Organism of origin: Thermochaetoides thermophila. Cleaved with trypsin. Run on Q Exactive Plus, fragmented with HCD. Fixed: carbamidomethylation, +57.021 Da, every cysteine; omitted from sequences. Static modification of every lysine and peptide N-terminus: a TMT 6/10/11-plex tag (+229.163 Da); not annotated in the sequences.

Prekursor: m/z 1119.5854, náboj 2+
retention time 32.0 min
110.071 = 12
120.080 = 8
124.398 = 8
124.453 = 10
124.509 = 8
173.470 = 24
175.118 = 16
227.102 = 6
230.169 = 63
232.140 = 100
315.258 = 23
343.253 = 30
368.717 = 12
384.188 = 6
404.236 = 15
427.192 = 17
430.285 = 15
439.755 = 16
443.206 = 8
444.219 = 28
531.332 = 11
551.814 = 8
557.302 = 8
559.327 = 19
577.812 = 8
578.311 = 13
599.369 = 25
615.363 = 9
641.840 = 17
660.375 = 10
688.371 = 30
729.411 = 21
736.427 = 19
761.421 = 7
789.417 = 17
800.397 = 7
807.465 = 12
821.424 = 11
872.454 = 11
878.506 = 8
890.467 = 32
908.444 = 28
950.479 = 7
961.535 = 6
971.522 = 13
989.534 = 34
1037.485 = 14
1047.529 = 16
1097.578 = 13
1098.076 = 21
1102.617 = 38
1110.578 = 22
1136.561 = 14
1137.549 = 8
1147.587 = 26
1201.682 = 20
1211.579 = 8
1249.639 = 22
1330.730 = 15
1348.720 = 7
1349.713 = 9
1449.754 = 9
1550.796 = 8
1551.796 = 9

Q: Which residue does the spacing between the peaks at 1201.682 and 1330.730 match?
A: Gap 129.048: glutamate (E), residue mass 129.043.

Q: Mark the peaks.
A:
y1 +R: 175.12
y2 +G: 232.14
y4 +PD: 444.22
y5 +L: 557.30
y8 +SYT: 908.44
y9 +E: 1037.49
y10 +V: 1136.56
y11 +L: 1249.64
y13 +TV: 1449.75
y14 +T: 1550.80
b1 +L: 343.25
b2 +S: 430.29
b3 +E: 559.33
b4 +E: 688.37
b5 +T: 789.42
b6 +T: 890.47
b7 +V: 989.53
b8 +L: 1102.62
b9 +V: 1201.68
b10 +E: 1330.73
y4-17: 427.19
b6-18: 872.45
b7-18: 971.52
a1: 315.26
a3: 531.33
a4: 660.38
a5: 761.42
a7: 961.54
precursor-18^2: 1110.58
whole tag: 230.17
y14 isotope: 1551.80

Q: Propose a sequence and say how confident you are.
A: LSEETTVLVESYTLPDGR
Confidence in the match: 99%

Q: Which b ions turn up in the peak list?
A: b1, b2, b3, b4, b5, b6, b7, b8, b9 and b10.

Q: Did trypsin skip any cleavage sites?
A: Zero.

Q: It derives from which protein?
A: Actin-related protein 2 (CTHT_0041870, G0SAD3, Chaetomium thermophilum), residues 231 to 248.

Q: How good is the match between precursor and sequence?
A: Error -3.0 ppm vs. calculated m/z 1119.5888.